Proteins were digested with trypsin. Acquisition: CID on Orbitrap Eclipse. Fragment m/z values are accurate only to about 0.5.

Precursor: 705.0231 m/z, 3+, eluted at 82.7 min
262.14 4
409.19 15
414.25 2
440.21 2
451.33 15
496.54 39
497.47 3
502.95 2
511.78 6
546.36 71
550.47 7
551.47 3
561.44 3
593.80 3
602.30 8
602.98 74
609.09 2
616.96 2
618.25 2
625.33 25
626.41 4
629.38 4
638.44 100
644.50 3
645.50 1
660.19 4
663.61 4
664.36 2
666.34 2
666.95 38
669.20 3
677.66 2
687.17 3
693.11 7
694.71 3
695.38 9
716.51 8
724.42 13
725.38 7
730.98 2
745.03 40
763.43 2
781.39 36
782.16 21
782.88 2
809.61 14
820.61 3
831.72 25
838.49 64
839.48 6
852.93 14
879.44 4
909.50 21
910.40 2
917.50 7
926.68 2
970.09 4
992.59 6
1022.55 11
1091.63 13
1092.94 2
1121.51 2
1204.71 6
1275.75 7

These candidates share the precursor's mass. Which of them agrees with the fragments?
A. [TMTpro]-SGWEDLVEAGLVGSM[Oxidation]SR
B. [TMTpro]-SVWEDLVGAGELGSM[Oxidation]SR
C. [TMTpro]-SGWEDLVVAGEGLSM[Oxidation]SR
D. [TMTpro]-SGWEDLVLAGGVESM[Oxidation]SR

D

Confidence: 99%
Annotation: 262.14 (y2), 409.19 (y3), 511.78 (y10^2), 546.36 (b7^2), 561.44 (y11^2), 602.98 (b8^2), 625.33 (y5), 626.41 (y5 iso1), 629.38 (b9-H2O^2), 638.44 (b9^2), 666.95 (b10^2), 695.38 (b11^2), 724.42 (y6), 725.38 (y6 iso1), 730.98 (y14-H2O^2), 745.03 (b12^2), 763.43 (y7-H2O), 781.39 (y7), 809.61 (b13^2), 838.49 (y8), 839.48 (y8 iso1), 879.44 (b5), 909.50 (y9), 910.40 (y9 iso1), 917.50 (b15-H2O^2), 926.68 (b15^2), 970.09 (b16^2), 992.59 (b6), 1022.55 (y10), 1091.63 (b7), 1204.71 (b8), 1275.75 (b9)